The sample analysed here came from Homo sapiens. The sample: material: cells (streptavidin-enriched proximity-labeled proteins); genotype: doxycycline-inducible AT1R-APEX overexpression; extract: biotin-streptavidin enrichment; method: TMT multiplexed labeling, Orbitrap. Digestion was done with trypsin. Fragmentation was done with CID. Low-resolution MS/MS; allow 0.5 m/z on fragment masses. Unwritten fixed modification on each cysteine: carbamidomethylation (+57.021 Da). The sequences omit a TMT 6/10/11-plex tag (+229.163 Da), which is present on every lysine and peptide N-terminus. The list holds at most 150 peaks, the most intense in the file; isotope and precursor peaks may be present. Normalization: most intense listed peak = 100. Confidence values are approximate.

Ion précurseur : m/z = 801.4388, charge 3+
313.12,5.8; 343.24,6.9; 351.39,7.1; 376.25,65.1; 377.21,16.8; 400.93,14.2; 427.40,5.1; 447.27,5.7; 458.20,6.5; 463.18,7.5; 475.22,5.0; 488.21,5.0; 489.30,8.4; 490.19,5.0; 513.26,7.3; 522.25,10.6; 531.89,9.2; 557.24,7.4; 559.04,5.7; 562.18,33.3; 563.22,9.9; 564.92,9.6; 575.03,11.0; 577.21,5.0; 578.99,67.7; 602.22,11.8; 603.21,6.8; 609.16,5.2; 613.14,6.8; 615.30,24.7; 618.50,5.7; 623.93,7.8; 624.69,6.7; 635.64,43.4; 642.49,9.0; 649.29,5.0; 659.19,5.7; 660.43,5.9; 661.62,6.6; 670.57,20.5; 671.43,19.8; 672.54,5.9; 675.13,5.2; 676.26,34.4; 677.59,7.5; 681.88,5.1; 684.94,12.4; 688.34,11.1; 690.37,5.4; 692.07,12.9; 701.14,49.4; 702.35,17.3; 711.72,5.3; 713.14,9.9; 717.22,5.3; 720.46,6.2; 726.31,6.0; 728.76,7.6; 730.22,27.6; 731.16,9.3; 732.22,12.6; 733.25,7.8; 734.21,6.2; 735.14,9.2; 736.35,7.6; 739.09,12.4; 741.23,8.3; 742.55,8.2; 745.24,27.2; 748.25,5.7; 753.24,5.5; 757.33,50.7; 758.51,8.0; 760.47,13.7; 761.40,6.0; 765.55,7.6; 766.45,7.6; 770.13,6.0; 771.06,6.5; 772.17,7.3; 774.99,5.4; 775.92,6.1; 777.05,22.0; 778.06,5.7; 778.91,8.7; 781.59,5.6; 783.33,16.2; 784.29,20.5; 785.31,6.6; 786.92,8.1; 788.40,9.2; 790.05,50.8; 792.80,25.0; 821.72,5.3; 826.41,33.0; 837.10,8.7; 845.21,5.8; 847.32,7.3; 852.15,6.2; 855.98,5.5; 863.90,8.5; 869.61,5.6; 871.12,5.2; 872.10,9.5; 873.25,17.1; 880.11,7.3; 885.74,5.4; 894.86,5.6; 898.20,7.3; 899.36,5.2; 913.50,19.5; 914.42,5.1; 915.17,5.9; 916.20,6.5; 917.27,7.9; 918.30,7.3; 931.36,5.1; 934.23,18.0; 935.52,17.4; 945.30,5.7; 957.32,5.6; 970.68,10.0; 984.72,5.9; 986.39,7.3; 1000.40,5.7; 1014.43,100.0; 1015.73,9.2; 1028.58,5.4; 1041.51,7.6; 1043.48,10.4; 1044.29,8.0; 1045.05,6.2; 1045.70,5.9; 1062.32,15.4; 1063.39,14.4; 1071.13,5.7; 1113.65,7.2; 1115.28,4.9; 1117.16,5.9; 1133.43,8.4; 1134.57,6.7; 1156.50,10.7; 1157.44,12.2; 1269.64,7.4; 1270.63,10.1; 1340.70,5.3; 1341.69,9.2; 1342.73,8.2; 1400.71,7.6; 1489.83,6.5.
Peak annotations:
376.25: y1 +K
562.18: y2 +W
676.26: y3 +N
934.23: y5 +EE
1062.32: y6 +Q
531.89: y6++
1133.43: y7 +A
602.22: b4
701.14: b5 +V
1043.48: b8 +VDQ
522.25: b8++
1156.50: b9 +I
578.99: b9++
1269.64: b10 +L
635.64: b10++
1340.70: b11 +A
863.90: b14++ +QEE
1014.43: b16++ +NW
735.14: b12++ or y10-H2O++
377.21: y1 13C
563.22: y2 13C
1044.29: b8 13C
1134.57: y7 13C
Rank 1: EATAVVDQILAQEENWK
Match confidence: 0.99
Competing matches: none
Modified residues: only the fixed ones; Precursor error: +2.1 ppm; Cleavages seen: 10 of 16; Organism: Homo sapiens; Stretches of unproven order: E1-A4, V6-Q8